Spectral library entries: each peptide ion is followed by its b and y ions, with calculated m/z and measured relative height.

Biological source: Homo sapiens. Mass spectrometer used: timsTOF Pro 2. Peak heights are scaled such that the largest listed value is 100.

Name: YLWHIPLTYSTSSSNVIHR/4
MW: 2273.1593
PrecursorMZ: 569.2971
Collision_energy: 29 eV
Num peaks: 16
277.155 31 b2
425.262 100 y3
450.238 40 y8++
500.762 24 y9++
524.330 53 y4
544.278 62 y10++
600.293 66 b4
625.810 23 y11++
638.373 55 y5
713.377 53 b5
725.405 29 y6
812.437 33 y7
899.469 28 y8
923.514 70 b7
1000.517 62 y9
1351.660 13 y12

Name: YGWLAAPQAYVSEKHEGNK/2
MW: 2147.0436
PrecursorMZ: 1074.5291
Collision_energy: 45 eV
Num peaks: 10
407.171 70 b3
447.220 19 y4
520.255 100 b4
584.279 17 y5
591.293 88 b5
662.330 92 b6
712.374 31 y6
759.382 16 b7
1486.729 78 y13
1557.766 55 y14

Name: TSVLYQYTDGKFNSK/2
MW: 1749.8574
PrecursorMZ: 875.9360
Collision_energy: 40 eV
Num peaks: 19
234.145 80 y2
288.155 38 b3
348.188 74 y3
401.239 80 b4
495.256 100 y4
564.303 99 b5
680.373 84 y6
692.361 58 b6
795.400 80 y7
855.425 74 b7
896.447 52 y8
956.472 39 b8
1059.510 91 y9
1071.499 33 b9
1187.569 90 y10
1256.616 30 b11
1350.632 64 y11
1463.717 36 y12
1562.785 16 y13

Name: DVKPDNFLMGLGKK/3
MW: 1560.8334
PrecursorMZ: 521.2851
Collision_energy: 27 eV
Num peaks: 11
332.229 81 y3
465.240 65 b8++
502.335 61 y5
610.329 42 y11++
633.375 100 y6
669.320 35 b6
746.459 39 y7
816.389 66 b7
929.473 34 b8
1122.598 71 y10
1219.650 100 y11

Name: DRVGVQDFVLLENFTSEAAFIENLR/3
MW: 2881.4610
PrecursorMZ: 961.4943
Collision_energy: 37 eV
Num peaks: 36
396.224 64 y6++
402.246 45 y3
459.227 35 b8++
467.261 100 y8++
508.762 91 b9++
531.289 73 y4
565.304 30 b10++
621.846 84 b11++
644.373 95 y5
655.352 38 b6
686.367 59 b12++
743.388 36 b13++
791.441 58 y6
816.923 66 b14++
862.478 86 y7
867.446 38 b15++
917.448 12 b8
933.515 13 y8
933.983 69 y16++
975.484 27 b17++
1011.002 30 b18++
1016.516 95 b9
1046.521 12 b19++
1057.052 53 y18++
1062.558 12 y9
1120.055 77 b20++
1129.600 48 b10
1149.590 52 y10
1176.597 40 b21++
1241.118 42 b22++
1242.684 31 b11
1250.638 30 y11
1354.682 64 b24++
1371.727 44 b12
1397.706 13 y12
1485.770 12 b13

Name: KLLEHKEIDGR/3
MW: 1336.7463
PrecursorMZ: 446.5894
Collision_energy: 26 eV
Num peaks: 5
232.140 70 y2
460.251 42 y4
605.333 62 y10++
717.389 19 y6
749.467 100 b6

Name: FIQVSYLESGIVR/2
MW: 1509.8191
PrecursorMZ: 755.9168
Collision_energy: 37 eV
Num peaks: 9
389.218 100 b3
531.325 47 y5
575.319 46 b5
660.367 15 y6
773.452 12 y7
936.515 64 y8
1023.547 27 y9
1122.615 29 y10
1250.674 24 y11

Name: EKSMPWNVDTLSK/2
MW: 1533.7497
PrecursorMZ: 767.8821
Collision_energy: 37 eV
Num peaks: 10
345.177 71 b3
448.277 50 y4
476.217 13 b4
563.304 42 y5
962.494 26 y8
1059.547 100 y9
1087.488 60 b9
1188.535 51 b10
1277.620 32 y11
1301.620 13 b11

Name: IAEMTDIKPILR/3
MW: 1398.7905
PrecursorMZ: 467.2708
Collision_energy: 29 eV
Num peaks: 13
249.674 100 y4++
288.203 17 y2
401.287 26 y3
478.300 45 y8++
498.340 57 y4
543.821 17 y9++
608.342 52 y10++
626.435 42 y5
643.860 19 y11++
739.519 25 y6
854.546 36 y7
955.594 19 y8
1086.634 44 y9

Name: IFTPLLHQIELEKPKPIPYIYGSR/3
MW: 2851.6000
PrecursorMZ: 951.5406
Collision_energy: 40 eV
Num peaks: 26
261.160 35 b2
362.207 87 b3
428.222 15 y7++
459.260 60 b4
572.344 56 b5
597.338 18 y10++
645.864 15 y11++
685.428 32 b6
709.911 68 y12++
758.383 59 y6
781.951 74 b13++
830.975 18 y14++
855.436 15 y7
894.525 81 b15++
950.546 78 b8
1065.573 19 y9
1084.597 90 y18++
1141.139 15 y19++
1192.672 15 b10
1193.668 71 y10
1197.681 15 y20++
1246.207 18 y21++
1290.720 100 y11
1296.731 56 y22++
1434.799 16 b12
1562.894 24 b13

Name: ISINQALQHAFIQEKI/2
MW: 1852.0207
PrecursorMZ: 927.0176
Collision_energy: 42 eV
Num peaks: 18
389.239 94 y3
428.250 89 b4
517.298 100 y4
556.309 63 b5
627.346 81 b6
630.382 35 y5
777.451 76 y6
848.488 32 y7
985.547 16 y8
1005.548 87 b9
1076.585 37 b10
1113.605 42 y9
1223.653 55 b11
1226.689 21 y10
1297.726 58 y11
1336.737 73 b12
1539.828 39 y13
1593.838 18 b14

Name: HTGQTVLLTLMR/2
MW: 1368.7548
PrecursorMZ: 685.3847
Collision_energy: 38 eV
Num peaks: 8
239.114 60 b2
520.291 38 y4
525.242 47 b5
946.575 40 y8
951.526 66 b9
1074.634 51 y9
1131.655 100 y10
1232.703 21 y11